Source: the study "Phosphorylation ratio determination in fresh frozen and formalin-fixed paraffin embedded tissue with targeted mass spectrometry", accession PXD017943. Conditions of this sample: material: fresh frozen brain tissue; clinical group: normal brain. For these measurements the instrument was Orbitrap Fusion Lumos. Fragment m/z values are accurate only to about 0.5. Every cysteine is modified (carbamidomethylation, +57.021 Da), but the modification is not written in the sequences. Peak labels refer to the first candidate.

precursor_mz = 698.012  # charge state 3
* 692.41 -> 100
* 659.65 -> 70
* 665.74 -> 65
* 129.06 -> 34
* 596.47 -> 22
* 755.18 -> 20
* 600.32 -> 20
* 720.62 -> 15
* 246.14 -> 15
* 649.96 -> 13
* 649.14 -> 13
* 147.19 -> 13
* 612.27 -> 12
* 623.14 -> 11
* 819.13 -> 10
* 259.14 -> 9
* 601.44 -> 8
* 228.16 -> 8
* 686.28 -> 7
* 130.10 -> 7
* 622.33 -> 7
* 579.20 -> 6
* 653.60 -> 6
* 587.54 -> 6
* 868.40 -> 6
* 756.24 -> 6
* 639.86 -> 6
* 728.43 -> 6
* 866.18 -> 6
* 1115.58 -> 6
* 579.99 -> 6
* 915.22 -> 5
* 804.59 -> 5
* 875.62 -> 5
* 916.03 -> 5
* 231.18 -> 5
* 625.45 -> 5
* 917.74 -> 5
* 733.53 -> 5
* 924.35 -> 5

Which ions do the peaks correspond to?
y1 +K: 147.19
y2 +V: 246.14
y5 +PQE: 600.32
y6 +K: 728.43
y9 +EEE: 1115.58
y10++ +K: 622.33
y12++ +PV: 720.62
y14+++ +KS[+79.9663]: 579.20
y15++ +V: 917.74
y15+++: 612.27
b2 +EE: 259.14
y1-H2O: 129.06
y2-H2O: 228.16
y13-H3PO4++: 755.18
y14-H3PO4++: 819.13
a2: 231.18
precursor-H3PO4+++: 665.74
precursor-H2O+++: 692.41
y5 iso1: 601.44

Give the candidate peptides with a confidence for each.
* EEVKS[+79.9663]PVKEEEKPQEVK, 99%